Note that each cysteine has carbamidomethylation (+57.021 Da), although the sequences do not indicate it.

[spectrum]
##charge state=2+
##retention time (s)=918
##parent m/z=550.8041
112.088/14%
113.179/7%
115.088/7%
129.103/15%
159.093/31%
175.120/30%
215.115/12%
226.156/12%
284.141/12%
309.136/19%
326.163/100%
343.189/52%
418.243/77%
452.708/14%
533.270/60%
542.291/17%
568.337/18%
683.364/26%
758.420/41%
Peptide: WRPKN(deam)SVGR
Estimated probability: 98%
Runners-up: none
Modified residues: deamidation on N5 | Molecular formula: C48H77N17O13 | Calculated mass: 1099.5887 Da | Error: +4.5 ppm | Bond coverage: 4 of 8 | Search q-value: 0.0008
Annotated peaks:
immonium R-NH3 112.088
immonium W 159.093
y1 175.120
y2-NH3 215.115
internal PK 226.156
b2-NH3 326.163
b2 343.189
y4 418.243
y5 533.270
prec-NH3 2+ 542.291
b4 568.337
b5 683.364
y7 758.420

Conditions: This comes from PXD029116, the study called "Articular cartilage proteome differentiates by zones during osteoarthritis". Organism of origin: Homo sapiens. Sample details: material: articular cartilage; extract: deep zone. Proteins were subjected to digestion with trypsin. The experiment used Q Exactive as its mass spectrometer.